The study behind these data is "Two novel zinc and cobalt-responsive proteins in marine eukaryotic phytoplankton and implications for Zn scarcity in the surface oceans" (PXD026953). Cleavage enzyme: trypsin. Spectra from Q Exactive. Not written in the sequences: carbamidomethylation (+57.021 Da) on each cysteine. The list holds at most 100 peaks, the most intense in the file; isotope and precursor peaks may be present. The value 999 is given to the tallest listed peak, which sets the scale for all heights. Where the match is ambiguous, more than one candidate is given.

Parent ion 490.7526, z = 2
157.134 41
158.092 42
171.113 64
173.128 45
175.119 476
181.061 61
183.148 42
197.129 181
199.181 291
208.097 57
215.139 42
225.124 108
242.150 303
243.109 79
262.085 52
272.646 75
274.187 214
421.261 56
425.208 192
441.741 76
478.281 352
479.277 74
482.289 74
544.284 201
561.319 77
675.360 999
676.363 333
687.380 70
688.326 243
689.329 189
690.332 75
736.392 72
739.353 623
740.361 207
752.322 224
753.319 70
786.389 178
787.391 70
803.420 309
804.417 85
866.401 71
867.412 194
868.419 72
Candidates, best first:
  IQNM(+15.99)GFVR [firm, 99%]
Elemental formula: C42H69N13O12S; Monoisotopic mass: 979.4909 Da; Share of listed intensity explained: 59%; Bond coverage: 6 of 7; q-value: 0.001; Stretches of unproven order: N3-M4
Peak identities: 158.092 y1-17, 175.119 y1, 225.124 b2-17, 242.150 b2, 274.187 y2, 421.261 y3, 478.281 y4, 675.360 y6-64, 676.363 y6-64 iso1, 739.353 y6, 740.361 y6 iso1, 803.420 y7-64, 804.417 y7-64 iso1, 867.412 y7, 868.419 y7 iso1